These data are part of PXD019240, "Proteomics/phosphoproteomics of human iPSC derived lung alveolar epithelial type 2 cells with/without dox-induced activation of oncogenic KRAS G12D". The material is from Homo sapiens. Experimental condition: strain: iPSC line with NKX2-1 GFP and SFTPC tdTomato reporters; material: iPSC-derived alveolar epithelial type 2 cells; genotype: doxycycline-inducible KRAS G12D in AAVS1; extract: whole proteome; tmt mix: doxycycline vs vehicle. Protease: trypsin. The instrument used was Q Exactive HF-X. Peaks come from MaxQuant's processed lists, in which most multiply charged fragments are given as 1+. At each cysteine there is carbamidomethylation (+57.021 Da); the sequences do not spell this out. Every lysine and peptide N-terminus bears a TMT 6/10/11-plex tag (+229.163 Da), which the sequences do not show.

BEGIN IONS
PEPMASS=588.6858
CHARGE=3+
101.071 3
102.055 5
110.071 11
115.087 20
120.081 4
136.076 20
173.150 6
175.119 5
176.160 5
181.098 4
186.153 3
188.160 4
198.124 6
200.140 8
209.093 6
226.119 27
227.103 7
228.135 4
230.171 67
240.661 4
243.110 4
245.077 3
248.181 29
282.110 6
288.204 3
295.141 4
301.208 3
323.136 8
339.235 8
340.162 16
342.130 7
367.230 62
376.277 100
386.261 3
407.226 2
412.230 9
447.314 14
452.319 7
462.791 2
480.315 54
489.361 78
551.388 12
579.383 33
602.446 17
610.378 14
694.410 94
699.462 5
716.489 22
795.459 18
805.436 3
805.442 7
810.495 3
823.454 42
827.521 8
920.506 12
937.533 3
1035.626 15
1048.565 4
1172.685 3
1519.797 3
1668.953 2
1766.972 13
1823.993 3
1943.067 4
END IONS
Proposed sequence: HLVDEPQNLIK
Estimated confidence: 0.99
Other contenders: none
Modified residues: only the fixed ones
Elemental formula: C74[13C]8H136N18[15N]2O22
Precursor mass error: +0.5 ppm
Intensity explained: 79%
Bond coverage: 10 of 10
Protein: Albumin (ALB, P02769)
Location: 402-412
Protein's organism: Bos taurus
Observed mass: 1763.036 Da
Order taken from the database: none
Annotated peaks: immonium Q 101.071; immonium E 102.055; immonium H 110.071; int(PQ-CO) 198.124; int(NL-CO) 200.140; int(EP-H2O) 209.093; int(PQ) 226.119; int(EP) 227.103; int(NL) 228.135; intact tag 230.171; b2^2 240.661; int(QN) 243.110; int(DE) 245.077; a1 339.235; int(PQN) 340.162; int(DEP) 342.130; b1 367.230; y1 376.277; b5^2 412.230; a2 452.319; y6-NH3^2 462.791; b2 480.315; y2 489.361; a3 551.388; b3 579.383; y3 602.446; b4 694.410; y4-NH3 699.462; y4 716.489; a5 795.459; b5-H2O 805.442; b5 823.454; y5-NH3 827.521; b6 920.506; b7 1048.565